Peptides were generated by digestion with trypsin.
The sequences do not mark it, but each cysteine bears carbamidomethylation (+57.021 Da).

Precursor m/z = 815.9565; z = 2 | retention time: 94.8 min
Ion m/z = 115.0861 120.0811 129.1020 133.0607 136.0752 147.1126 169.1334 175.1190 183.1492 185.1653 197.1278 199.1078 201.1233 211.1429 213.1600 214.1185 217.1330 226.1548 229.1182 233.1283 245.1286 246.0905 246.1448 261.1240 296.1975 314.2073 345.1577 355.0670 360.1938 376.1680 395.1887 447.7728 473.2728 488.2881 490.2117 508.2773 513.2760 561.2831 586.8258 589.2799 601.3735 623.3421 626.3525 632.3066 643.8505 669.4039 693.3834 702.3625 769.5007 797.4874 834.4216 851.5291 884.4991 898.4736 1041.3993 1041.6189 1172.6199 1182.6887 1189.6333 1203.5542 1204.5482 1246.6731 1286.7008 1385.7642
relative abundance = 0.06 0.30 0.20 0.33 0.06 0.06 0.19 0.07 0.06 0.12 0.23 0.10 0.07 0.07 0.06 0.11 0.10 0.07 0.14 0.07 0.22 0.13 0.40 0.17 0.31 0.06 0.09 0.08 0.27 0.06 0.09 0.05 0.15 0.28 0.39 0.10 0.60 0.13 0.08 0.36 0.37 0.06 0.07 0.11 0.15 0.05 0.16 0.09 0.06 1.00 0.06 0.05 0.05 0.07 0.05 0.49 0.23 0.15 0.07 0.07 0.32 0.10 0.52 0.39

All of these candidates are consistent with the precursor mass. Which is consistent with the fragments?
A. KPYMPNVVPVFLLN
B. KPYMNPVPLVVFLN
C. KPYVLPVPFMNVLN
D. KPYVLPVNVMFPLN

(C)

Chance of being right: 0.99
What each peak is:
120.08  immonium F
133.06  y1
136.08  immonium Y
169.13  int PV-CO
183.15  int LP-CO
185.17  int VL-CO
197.13  int PV
211.14  int LP
213.16  int VL
214.12  int NV
217.13  int PF-CO
226.15  b2
229.12  y2-NH3
233.13  int PY-CO
245.13  int PF
246.09  int MN
246.14  y2
261.12  int PY
345.16  int MNV
360.19  int PYV
376.17  int PFM
447.77  b8²⁺
473.27  int PYVL
488.29  b4
490.21  int PFMN
586.83  b10²⁺
589.28  int PFMNV
601.37  b5
643.85  b11²⁺
693.38  b12²⁺
702.36  int PFMNVL
769.50  a7
797.49  b7
834.42  y7
1041.62  b9
1286.70  b11
1385.76  b12